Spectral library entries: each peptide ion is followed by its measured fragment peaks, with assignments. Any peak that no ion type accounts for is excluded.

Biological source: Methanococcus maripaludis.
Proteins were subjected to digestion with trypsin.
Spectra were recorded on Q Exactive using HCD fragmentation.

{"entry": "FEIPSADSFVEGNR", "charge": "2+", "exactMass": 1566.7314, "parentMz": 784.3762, "MZ": [120.081, 157.098, 175.120, 185.093, 249.124, 277.119, 346.185, 371.157, 475.228, 580.773, 589.777, 646.319, 721.367, 808.397, 923.425, 994.461, 1081.493, 1160.538, 1161.530, 1178.548, 1291.635], "ab": [22, 7, 12, 9, 42, 82, 11, 10, 8, 4, 35, 5, 8, 27, 14, 15, 26, 4, 5, 100, 4], "ann": ["immonium F", "int(PS-28)", "y1", "int(PS)", "a2", "b2", "y3", "int(PSAD)", "y4", "y11-18(2+)", "y11(2+)", "y12(2+)", "y6", "y7", "y8", "b9", "y10", "y11-18", "y11-17", "y11", "y12"]}
Conf.: near certain, 99%